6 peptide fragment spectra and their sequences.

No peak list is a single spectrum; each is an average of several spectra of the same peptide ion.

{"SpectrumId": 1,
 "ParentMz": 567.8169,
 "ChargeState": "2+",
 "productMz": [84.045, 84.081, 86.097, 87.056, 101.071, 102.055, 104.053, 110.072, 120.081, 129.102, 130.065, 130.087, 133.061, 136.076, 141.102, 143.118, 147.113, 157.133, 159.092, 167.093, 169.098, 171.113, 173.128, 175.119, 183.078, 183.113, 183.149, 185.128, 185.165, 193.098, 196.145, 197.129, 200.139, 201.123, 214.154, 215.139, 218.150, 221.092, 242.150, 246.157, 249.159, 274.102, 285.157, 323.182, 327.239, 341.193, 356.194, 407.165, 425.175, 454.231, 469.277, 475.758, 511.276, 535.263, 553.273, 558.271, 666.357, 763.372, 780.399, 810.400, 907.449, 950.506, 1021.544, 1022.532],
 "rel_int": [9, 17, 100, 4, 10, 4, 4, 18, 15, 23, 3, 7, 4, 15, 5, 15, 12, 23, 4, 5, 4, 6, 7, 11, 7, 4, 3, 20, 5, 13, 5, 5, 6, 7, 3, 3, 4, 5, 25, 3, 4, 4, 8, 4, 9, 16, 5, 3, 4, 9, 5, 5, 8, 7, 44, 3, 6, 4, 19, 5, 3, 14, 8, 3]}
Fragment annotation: y1 = 147.113, y2 = 341.193, y4 = 553.273, y5 = 666.357, y6 = 780.399, y8 = 950.506, y8^2 = 475.758, y9 = 1021.544, y9^2 = 511.276, b2 = 185.128, b3 = 242.150, b5 = 469.277, y1-18 = 129.102, y1-17 = 130.087, y2-18 = 323.182, y4-18 = 535.263, y6-17 = 763.372, a2 = 157.133, a3 = 214.154, internal GI-28 = 143.118, internal GI = 171.113, internal GIN = 285.157, internal AGIN = 356.194, internal PDH[Carbamidomethyl] = 407.165, Imm-K-17 = 84.081, Imm-L/I = 86.097, Imm-N = 87.056, Imm-H = 110.072, y9 iso1 = 1022.532
Matches:
  IAGINIPDH[Carbamidomethyl]K, confident, 99%

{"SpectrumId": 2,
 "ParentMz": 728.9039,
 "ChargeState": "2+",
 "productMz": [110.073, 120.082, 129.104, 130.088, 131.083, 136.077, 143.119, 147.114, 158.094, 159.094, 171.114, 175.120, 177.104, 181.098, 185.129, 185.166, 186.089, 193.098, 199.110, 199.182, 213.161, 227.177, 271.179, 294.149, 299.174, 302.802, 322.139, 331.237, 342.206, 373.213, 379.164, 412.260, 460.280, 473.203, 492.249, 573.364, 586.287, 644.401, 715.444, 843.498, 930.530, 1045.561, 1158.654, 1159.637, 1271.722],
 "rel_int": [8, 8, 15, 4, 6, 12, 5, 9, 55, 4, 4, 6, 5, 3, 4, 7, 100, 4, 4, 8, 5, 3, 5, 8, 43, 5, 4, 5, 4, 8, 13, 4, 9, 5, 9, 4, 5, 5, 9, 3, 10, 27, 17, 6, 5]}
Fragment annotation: y1 = 147.114, y3 = 331.237, y4 = 460.280, y5 = 573.364, y6 = 644.401, y7 = 715.444, y8 = 843.498, y9 = 930.530, y10 = 1045.561, y11 = 1158.654, y12 = 1271.722, b2 = 186.089, b3 = 299.174, b4 = 412.260, y1-18 = 129.104, y1-17 = 130.088, a2 = 158.094, a3 = 271.179, internal AL = 185.129, internal LI-28 = 199.182, internal LI = 227.177, internal LID = 342.206
Matches:
  [Carbamidomethyl]-GALIDSQAAIEALK, confident, 99%

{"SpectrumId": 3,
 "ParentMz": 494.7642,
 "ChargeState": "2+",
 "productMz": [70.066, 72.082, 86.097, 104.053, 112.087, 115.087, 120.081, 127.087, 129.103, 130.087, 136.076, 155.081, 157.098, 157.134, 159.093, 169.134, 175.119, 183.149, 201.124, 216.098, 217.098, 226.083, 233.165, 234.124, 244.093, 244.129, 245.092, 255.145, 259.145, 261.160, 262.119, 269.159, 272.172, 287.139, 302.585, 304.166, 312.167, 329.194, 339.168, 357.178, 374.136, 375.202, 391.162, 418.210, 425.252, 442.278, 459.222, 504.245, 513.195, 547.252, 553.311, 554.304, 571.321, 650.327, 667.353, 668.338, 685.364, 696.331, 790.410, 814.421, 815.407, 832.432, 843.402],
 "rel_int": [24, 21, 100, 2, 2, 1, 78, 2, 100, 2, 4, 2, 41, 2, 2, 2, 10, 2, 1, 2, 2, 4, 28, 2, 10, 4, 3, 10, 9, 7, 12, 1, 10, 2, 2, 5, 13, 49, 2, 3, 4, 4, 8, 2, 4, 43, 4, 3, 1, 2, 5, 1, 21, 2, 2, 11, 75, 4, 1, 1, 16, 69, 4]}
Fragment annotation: y1 = 175.119, y2 = 272.172, y3 = 329.194, y4 = 442.278, y5 = 571.321, y6 = 685.364, y7 = 832.432, b1 = 157.098, b2 = 304.166, b3 = 418.210, b4 = 547.252, y2-17 = 255.145, y3-17 = 312.167, y4-17 = 425.252, y5-18 = 553.311, y6-18 = 667.353, y6-17 = 668.338, y7-17 = 815.407, a1 = 129.103, internal GP-28 = 127.087, internal GP = 155.081, internal NE-28 = 216.098, internal NE-18 = 226.083, internal FN-28 = 234.124, internal NE = 244.093, internal FN = 262.119, internal NEL-18 = 339.168, internal NEL = 357.178, internal FNE = 391.162, internal FNEL = 504.245, Imm-P = 70.066, Imm-L/I = 86.097, Imm-R-17 = 112.087, Imm-F = 120.081, internal NE iso1 = 245.092
Matches:
  [Carbamyl]-LFNELGPR, confident, 99%

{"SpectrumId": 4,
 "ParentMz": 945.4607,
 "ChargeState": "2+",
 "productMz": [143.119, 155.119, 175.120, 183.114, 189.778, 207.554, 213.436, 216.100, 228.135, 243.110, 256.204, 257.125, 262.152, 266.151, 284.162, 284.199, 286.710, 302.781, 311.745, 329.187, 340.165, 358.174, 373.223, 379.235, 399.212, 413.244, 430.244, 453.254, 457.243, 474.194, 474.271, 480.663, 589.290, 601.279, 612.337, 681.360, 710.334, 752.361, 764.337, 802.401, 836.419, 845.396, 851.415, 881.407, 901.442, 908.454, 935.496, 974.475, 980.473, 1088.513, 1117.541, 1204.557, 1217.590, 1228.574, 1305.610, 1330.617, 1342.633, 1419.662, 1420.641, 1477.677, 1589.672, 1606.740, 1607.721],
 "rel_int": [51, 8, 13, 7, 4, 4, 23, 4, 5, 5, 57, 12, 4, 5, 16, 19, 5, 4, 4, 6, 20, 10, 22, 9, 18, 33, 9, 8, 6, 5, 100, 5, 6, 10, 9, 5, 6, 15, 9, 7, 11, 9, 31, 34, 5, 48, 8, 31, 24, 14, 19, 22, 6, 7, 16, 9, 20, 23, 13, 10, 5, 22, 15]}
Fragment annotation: y1 = 175.120, y2 = 262.152, y3 = 399.212, y5 = 601.279, y6 = 764.337, y8 = 974.475, y9 = 1088.513, y11 = 1330.617, y12 = 1477.677, y13 = 1606.740, b2 = 284.199, b3 = 413.244, b6 = 802.401, y14-18^2 = 851.415, a1 = 143.119, a2 = 256.204, internal QNP = 340.165, internal QNPL = 453.254, y13 iso1 = 1607.721
Matches:
  [Carbamidomethyl]-IIEFNQNPLYSDHSR, confident, 99%

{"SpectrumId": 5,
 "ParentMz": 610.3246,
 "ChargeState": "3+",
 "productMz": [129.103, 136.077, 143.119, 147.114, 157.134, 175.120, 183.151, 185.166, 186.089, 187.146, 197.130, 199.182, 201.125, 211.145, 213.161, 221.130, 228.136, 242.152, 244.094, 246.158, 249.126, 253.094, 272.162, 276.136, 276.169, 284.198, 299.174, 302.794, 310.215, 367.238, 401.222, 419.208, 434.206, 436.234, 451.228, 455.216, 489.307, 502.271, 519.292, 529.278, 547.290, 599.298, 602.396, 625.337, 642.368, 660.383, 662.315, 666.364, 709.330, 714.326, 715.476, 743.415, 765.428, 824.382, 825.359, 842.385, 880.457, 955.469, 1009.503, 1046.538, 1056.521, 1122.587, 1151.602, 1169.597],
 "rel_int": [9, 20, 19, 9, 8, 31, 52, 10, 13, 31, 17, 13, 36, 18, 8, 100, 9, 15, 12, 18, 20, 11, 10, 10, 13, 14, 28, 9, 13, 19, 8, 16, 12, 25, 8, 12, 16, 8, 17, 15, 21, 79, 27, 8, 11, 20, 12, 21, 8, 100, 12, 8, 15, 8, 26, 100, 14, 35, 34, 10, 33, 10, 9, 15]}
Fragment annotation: y1 = 175.120, y2 = 246.158, y3 = 436.234, y4 = 599.298, y5 = 714.326, y6 = 842.385, y7 = 955.469, y8 = 1056.521, y9 = 1169.597, b2 = 249.126, b4 = 434.206, b5 = 547.290, y3-17 = 419.208, y6-18 = 824.382, y6-17 = 825.359, y9-18 = 1151.602, b5-18 = 529.278, b6-18 = 642.368, a2 = 221.130, a5 = 519.292, internal QG = 186.089, internal LQ = 242.152, internal QD = 244.094, internal FQ = 276.136, internal GLI = 284.198, internal QGL = 299.174, Imm-Y = 136.077
Matches:
  TFQGLILTLQDYW[Trp->Kynurenin]AR, confident, 99%

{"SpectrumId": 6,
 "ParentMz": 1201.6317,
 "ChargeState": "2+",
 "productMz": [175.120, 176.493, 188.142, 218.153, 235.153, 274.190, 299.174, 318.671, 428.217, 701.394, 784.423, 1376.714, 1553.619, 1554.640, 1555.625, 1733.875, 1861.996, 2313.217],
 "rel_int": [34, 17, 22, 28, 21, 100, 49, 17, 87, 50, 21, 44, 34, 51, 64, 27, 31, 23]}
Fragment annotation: y1 = 175.120, y2 = 274.190, y6 = 701.394, y12 = 1376.714, y15 = 1733.875, y16 = 1861.996, b2 = 299.174, b3 = 428.217, b6 = 784.423
Matches:
  [Carbamidomethyl]-LQELKDELGDNLYIAQLDVR, probable, 90%

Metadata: organism=Escherichia coli. Fragmentation was carried out by HCD.